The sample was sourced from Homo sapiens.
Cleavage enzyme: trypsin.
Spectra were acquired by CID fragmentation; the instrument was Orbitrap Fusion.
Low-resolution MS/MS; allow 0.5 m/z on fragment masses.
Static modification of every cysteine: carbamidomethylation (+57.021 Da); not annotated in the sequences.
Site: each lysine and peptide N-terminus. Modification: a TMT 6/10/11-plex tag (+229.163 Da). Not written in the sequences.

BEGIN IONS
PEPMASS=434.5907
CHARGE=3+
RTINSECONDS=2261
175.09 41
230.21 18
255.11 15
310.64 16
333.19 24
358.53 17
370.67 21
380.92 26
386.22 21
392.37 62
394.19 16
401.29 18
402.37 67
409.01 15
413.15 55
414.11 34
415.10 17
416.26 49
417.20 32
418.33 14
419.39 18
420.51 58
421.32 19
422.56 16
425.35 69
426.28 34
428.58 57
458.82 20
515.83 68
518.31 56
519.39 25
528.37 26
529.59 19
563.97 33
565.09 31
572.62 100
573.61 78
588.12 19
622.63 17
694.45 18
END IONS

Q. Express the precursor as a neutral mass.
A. By the relation M = (m/z − 1.00728) × 3, M is 1300.750 Da.

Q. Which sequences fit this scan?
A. KEAENPR
Confidence: 95%
Next best: none

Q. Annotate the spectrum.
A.
m/z 175.09: y1
m/z 255.11: y2-17
m/z 358.53: y6^2+ or b2^2+
m/z 386.22: y3
m/z 394.19: b3^2+
m/z 428.58: precursor-18^3+
m/z 458.82: b4^2+
m/z 515.83: b5^2+

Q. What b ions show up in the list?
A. b3, b4 and b5.

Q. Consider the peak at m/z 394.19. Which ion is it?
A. The signal at m/z 394.19 corresponds to b3^2+, namely the first 3 residues (KEA), charge 2+.